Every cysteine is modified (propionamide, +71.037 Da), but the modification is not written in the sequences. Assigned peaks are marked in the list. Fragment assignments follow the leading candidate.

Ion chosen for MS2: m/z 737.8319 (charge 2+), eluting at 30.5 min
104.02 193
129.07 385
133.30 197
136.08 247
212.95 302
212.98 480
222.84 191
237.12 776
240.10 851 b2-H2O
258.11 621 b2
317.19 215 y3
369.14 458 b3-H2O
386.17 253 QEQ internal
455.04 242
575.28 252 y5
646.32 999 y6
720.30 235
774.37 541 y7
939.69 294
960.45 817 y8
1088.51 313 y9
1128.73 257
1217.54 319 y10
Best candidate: EQEQWQAEEAAR (prob. 99%)
Calculated monoisotopic mass: 1473.6484 Da; Intensity explained: 60%; Organism: Bos taurus; Precursor neutral mass: 1473.649 Da

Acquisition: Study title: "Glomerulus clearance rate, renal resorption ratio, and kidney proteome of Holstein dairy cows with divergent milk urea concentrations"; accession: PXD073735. The biological source of the sample is Bos taurus. Protein digestion was performed with trypsin. Instrument: Q Exactive HF.